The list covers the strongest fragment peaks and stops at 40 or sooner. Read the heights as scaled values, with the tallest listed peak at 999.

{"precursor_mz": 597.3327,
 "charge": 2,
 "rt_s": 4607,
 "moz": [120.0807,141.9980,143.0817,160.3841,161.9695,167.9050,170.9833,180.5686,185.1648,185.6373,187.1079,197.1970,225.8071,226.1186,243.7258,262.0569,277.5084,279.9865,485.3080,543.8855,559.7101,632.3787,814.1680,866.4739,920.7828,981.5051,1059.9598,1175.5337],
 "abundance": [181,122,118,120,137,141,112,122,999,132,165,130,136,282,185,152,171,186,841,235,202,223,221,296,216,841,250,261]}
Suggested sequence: VIDSFFPQLK [good, 90%]
PTMs: none | Elemental formula: C58H88N12O15 | Theoretical neutral mass: 1192.6492 Da | Error: +1.4 ppm | Matched intensity: 51% | Bond coverage: 4 of 9 | Protein match: V-type ATP synthase alpha chain (atpA, A0A2K8UBK3) | Location: 221-230 | Neutral mass: 1192.651 Da | Order not fixed by the main ion series: V1-I2, S4-F5, P7-K10
Assignments:
485.3080,y4
632.3787,y5
866.4739,y7
981.5051,y8
185.1648,a2
226.1186,int PQ
120.0807,immonium F

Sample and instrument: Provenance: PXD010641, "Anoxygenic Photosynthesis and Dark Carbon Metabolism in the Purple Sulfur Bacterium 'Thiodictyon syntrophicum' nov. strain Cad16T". The sample under study is from Candidatus Thiodictyon syntrophicum str. Cad16. Sample details: strain: Cad16T; genome: GCA_002813775.1; material: cells from in situ dialysis bag culture; medium: autotrophic Pfennig's medium II; setting: Lake Cadagno chemocline, in situ. Proteolytic enzyme: trypsin. Acquired on Q Exactive with HCD.